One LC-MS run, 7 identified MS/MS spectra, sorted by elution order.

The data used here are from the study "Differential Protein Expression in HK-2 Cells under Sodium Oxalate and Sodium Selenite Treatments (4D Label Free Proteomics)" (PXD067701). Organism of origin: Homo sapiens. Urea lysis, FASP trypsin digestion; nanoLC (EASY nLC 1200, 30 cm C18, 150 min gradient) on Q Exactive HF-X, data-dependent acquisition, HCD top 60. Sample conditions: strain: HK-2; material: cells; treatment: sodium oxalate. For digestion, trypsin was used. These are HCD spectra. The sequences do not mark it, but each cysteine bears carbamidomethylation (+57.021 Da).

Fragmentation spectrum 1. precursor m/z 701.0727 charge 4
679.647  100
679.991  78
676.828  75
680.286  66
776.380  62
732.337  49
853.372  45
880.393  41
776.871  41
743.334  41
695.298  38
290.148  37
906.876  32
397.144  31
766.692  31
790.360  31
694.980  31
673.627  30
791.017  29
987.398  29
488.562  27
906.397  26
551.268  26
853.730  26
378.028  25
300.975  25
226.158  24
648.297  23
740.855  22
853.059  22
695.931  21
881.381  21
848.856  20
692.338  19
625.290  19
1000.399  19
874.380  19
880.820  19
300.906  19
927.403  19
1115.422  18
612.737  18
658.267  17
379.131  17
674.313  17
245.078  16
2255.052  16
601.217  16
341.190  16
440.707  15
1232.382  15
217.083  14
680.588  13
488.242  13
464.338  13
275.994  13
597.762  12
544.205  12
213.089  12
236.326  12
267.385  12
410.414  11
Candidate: EDSTADDSKDSVAQGTTNVHSSEHAGR, 0.90
Mods: none | Backbone bonds with an ion: 9 of 26 | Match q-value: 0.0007
Peak assignments:
y7: 743.334
y8: 880.393
y8²⁺: 440.707
y12²⁺: 648.297
y13²⁺: 676.828
y14²⁺: 740.855
y15²⁺: 776.380
y22³⁺: 766.692
y23³⁺: 790.360
y25³⁺: 853.059
b2: 245.078
y5-H2O: 551.268
y14-NH3²⁺: 732.337
b6-H2O: 601.217
a2: 217.083

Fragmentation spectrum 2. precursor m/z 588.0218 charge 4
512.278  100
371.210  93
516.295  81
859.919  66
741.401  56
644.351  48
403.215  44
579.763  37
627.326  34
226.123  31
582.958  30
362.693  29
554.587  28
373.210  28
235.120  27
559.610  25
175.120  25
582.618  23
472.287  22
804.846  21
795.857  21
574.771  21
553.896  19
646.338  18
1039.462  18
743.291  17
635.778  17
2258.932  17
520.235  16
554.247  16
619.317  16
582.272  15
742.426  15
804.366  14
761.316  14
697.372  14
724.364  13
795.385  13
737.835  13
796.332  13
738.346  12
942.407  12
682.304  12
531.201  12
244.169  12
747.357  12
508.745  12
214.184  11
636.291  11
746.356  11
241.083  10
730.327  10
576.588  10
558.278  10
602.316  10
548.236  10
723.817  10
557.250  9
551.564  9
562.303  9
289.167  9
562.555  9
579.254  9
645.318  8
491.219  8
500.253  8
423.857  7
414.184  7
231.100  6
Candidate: GMKDDKEEEEDGTGSPQLNNR, 0.90
Mods: none | Backbone bonds with an ion: 8 of 20 | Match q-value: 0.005
Peak assignments:
y1: 175.120
y2: 289.167
y3: 403.215
y4: 516.295
y5: 644.351
y6: 741.401
y6²⁺: 371.210
b7: 804.366
b14²⁺: 761.316
b15²⁺: 804.846
y5-NH3: 627.326
y6-NH3: 724.364
y6-NH3²⁺: 362.693
y12-NH3²⁺: 635.778
b4-H2O: 414.184
b15-NH3²⁺: 796.332

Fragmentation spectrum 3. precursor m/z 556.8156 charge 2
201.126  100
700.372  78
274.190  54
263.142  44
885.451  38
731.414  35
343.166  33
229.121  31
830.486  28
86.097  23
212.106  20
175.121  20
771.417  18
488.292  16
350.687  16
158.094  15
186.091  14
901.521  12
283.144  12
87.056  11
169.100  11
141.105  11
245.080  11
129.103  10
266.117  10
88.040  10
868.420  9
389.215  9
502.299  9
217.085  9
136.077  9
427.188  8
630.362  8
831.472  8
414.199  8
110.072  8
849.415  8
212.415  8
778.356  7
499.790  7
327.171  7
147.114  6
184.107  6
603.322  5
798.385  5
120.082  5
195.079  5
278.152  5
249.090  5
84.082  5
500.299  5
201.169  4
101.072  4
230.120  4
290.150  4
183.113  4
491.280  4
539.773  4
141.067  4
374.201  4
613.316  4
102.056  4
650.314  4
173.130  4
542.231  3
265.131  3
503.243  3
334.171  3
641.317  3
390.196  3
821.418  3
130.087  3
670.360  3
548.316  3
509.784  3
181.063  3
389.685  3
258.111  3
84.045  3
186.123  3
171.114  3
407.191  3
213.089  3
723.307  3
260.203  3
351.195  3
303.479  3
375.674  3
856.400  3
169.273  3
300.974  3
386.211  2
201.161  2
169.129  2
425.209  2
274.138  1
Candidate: NPAVTQLVDR, 0.99
Mods: none | Backbone bonds with an ion: 9 of 9 | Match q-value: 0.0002
Peak assignments:
y1: 175.121
y2: 290.150
y3: 389.215
y4: 502.299
y5: 630.362
y6: 731.414
y7: 830.486
y8: 901.521
y9²⁺: 499.790
b2: 212.106
b3: 283.144
y1-NH3: 158.094
y9-NH3²⁺: 491.280
b2-NH3: 195.079
b3-H2O: 265.131
b3-NH3: 266.117
a1: 87.056
a2: 184.107
immonium Q-NH3: 84.045
immonium L/I: 86.097
immonium D: 88.040
immonium Q: 101.072

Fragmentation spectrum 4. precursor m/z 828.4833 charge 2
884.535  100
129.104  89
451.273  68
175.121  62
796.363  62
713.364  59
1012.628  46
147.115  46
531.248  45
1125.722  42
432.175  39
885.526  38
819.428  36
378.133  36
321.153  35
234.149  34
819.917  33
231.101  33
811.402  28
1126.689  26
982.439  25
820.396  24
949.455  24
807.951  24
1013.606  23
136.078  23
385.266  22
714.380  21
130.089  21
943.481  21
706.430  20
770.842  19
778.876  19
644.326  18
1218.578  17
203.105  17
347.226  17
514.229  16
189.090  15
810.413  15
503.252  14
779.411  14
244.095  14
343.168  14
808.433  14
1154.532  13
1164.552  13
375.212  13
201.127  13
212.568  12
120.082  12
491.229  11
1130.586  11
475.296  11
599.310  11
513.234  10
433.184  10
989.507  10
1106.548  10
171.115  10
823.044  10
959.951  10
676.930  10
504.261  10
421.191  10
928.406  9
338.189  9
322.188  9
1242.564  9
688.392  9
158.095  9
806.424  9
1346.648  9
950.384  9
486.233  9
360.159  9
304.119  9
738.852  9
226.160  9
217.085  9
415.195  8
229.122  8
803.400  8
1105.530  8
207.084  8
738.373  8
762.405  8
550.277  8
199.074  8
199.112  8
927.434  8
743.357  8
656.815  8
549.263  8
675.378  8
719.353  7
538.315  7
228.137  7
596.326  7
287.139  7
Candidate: STDQVIKPVNVGALSK, 0.99
Mods: none | Backbone bonds with an ion: 11 of 15 | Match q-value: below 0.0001
Peak assignments:
y1: 147.115
y2: 234.149
y3: 347.226
y5: 475.296
y7: 688.392
y9: 884.535
y10: 1012.628
y11: 1125.722
y13²⁺: 676.930
b2: 189.090
b3: 304.119
b4: 432.175
b5: 531.248
b6: 644.326
y1-H2O: 129.104
y1-NH3: 130.089
b5-H2O: 513.234
b5-NH3: 514.229
a5: 503.252
int VGA: 228.137
int DQV: 343.168

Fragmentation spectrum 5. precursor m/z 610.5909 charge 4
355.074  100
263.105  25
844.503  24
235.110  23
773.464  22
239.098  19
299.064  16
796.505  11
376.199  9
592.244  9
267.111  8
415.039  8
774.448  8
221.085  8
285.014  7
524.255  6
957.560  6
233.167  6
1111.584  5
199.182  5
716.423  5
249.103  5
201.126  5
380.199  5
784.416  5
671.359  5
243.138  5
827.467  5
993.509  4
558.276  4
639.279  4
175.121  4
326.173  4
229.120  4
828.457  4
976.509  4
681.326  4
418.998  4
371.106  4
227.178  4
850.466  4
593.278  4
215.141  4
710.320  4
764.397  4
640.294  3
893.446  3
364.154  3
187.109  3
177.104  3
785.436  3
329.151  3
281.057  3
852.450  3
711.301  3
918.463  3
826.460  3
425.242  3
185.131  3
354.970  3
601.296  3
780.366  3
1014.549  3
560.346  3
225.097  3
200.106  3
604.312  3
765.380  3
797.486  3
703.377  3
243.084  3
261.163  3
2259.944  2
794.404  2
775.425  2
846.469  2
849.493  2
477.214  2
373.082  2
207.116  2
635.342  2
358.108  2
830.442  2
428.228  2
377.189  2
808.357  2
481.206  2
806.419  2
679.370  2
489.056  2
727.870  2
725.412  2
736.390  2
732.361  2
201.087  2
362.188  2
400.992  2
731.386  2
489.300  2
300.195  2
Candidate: VELHVHLDGSIKPETILYYGR, 0.90
Mods: none | Backbone bonds with an ion: 7 of 20 | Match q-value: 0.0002
Peak assignments:
y1: 175.121
y4: 558.276
y5: 671.359
y9: 1111.584
y14²⁺: 806.419
b2: 229.120
b15²⁺: 828.457
b18-NH3²⁺: 1014.549
a2: 201.126

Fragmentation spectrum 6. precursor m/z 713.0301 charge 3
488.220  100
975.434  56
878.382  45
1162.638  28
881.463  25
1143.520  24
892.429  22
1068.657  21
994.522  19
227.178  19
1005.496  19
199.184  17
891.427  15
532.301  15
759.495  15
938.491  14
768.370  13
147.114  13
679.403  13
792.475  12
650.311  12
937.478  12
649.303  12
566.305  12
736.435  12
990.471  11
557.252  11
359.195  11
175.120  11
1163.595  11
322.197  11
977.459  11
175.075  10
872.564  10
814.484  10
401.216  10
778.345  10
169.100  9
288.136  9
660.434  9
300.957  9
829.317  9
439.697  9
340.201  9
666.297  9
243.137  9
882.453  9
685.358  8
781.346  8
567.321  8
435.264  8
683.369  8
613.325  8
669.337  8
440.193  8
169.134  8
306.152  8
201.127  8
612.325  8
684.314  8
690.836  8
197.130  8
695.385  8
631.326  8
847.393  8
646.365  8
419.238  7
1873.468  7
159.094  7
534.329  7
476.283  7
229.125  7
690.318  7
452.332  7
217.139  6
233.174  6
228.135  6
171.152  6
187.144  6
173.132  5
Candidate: DSPFIAHILPAPPDCFPDK, 0.90
Mods: only the fixed ones | Backbone bonds with an ion: 10 of 18 | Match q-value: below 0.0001
Peak assignments:
y1: 147.114
y3: 359.195
y5: 666.297
y7: 878.382
y7²⁺: 439.697
y8: 975.434
y8²⁺: 488.220
y10: 1143.520
y12²⁺: 685.358
y16³⁺: 613.325
b6: 631.326
b7: 768.370
b8: 881.463
b11: 1162.638
a2: 175.075
int PFIAHI: 679.403

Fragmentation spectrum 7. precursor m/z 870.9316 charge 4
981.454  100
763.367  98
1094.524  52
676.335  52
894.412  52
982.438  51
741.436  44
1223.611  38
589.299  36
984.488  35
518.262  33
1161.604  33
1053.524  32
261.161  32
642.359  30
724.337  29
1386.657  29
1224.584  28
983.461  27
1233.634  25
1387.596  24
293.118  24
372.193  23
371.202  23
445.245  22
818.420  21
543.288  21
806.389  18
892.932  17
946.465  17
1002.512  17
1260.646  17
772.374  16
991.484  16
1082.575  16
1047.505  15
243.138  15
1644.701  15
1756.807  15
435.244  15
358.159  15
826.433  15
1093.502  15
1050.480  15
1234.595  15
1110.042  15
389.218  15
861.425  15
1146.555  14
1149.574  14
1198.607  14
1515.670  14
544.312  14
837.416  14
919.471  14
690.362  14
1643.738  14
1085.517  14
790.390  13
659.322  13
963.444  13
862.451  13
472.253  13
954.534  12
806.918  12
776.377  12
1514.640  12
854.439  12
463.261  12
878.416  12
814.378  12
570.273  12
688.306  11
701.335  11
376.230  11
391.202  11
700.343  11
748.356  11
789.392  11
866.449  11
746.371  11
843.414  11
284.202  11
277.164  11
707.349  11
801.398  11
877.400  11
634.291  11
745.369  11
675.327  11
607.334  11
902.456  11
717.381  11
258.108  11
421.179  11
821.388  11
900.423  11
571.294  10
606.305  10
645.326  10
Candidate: IVYSVGAQTTAGWNYLLEQYELSMSSAEQNK, 0.90
Mods: none | Backbone bonds with an ion: 13 of 30 | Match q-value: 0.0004
Peak assignments:
y2: 261.161
y3: 389.218
y4: 518.262
y5: 589.299
y6: 676.335
y7: 763.367
y8: 894.412
y9: 981.454
y10: 1094.524
y14: 1643.738
y15: 1756.807
b3: 376.230
b4: 463.261
y3-NH3: 372.193
y5-H2O: 571.294
y9-H2O: 963.444
b4-H2O: 445.245
b5-H2O: 544.312
b9-NH3: 902.456
int NYL: 391.202
int EQY: 421.179